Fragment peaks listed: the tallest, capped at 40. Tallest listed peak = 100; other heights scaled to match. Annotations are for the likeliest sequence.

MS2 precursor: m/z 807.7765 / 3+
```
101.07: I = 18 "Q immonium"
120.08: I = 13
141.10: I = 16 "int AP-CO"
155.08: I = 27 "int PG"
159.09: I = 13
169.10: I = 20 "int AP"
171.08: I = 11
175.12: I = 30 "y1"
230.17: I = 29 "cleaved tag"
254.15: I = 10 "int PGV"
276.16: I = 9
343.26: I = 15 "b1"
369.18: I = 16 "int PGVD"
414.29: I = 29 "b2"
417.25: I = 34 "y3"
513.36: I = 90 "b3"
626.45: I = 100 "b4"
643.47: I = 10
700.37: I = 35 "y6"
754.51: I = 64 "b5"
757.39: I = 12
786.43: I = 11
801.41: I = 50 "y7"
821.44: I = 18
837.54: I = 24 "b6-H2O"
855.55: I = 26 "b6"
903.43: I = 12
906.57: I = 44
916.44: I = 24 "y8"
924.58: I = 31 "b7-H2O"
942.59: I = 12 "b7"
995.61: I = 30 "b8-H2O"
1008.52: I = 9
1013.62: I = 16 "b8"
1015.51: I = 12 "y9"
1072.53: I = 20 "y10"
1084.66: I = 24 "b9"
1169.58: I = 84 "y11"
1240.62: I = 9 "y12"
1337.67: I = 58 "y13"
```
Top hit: [TMT6plex]-IAVLQTSAAPAPGVDTPADLER
Estimated probability: 99%
Modifications: a TMT 6/10/11-plex tag on the N-terminus
Calculated monoisotopic mass: 2420.3114 Da
Precursor mass error: -1.5 ppm
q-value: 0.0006
From protein: 3-deoxy-manno-octulosonate cytidylyltransferase (kdsB, Q0KE19)
Protein's organism: Cupriavidus necator
Measured neutral mass: 2420.308 Da
Residues whose order the peaks leave open: P17-D19, L20-E21

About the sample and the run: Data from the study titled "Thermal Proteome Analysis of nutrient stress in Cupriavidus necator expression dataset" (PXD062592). Organism(s): Cupriavidus necator H16. Recorded for this sample: strain: H16; material: cells. For digestion, trypsin was used. Analysis was carried out on Q Exactive. These are deconvoluted peaks, so an ion of higher charge, the precursor included, can appear at its 1+ m/z.